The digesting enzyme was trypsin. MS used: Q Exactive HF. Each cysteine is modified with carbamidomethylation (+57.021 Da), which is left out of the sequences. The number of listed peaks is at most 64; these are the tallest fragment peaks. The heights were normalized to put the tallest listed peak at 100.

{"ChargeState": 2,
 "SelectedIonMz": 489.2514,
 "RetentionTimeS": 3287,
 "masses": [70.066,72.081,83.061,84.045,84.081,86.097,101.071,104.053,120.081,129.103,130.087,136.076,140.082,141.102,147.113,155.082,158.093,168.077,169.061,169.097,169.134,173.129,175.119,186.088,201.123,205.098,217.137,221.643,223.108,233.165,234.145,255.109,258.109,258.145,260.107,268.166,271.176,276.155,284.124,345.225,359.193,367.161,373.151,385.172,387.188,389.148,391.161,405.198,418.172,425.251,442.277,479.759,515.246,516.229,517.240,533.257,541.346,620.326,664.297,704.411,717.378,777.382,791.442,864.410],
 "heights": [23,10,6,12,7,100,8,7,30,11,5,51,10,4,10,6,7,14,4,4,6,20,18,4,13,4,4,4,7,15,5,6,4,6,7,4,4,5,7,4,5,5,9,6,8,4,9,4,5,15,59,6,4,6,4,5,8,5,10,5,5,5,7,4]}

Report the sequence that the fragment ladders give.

Neutral mass 976.488 Da (precursor m/z 489.2514, 2+).

y series | from C-terminus | start H2O + H+ (19.018):
y1 147.113: +128.095 = K
y2 276.155: +129.042 = E
y3 405.198: +129.043 = E
y4 533.257: +128.059 = Q
y5 664.297: +131.040 = M
y6 777.382: +113.085 = L/I
y7 864.410: +87.028 = S
Delta (MH+ - last y): 113.09 = L/I

Match = LSLMQEEK, mass (calc.) = 976.490 Da. Note that the steps do not separate L from I.

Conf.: 99%
Interpreted peaks: imm E-H2O 84.05 | imm K-NH3 84.08 | imm L/I 86.10 | imm Q 101.07 | imm M 104.05 | y1-H2O 129.10 | y1-NH3 130.09 | y1 147.11 | a2 173.13 | b2 201.12 | y2-H2O 258.15 | y2 276.16 | y3-H2O 387.19 | internal MQE 389.15 | y3 405.20 | y4-H2O 515.25 | y4-NH3 516.23 | y4 533.26 | y5 664.30 | y6 777.38 | y7 864.41